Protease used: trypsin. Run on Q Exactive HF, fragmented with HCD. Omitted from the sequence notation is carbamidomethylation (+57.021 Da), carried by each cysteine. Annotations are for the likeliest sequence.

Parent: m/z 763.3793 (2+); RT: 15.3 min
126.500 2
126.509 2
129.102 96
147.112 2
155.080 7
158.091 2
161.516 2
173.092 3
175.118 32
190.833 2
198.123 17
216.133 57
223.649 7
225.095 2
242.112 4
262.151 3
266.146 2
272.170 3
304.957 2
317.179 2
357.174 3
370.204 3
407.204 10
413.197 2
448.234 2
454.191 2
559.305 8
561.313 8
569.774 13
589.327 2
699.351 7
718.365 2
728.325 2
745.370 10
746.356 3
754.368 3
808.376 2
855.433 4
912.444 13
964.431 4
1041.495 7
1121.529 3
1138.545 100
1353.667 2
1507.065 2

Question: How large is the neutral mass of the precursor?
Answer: From (m/z − 1.00728) × 2 we get 1524.744 Da.

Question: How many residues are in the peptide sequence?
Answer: 14 residues.

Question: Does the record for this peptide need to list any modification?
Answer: No, nothing to report.

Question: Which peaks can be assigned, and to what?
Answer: 1138.545 (y10), 216.133 (int. SK), 175.118 (y1), 198.123 (int. SK-H2O), 569.774 (y10^2), 912.444 (y8), 155.080 (b2-H2O), 1041.495 (y9), 855.433 (y7), 242.112 (b3-H2O), 754.368 (prec-H2O^2), 173.092 (b2), 370.204 (b4-H2O), 1121.529 (y10-NH3), 1353.667 (y12), 317.179 (int. TSK), 589.327 (y5), 718.365 (y6), 158.091 (y1-NH3)

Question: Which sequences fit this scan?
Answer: ATSKPEGHESLVDR (confidence 99%)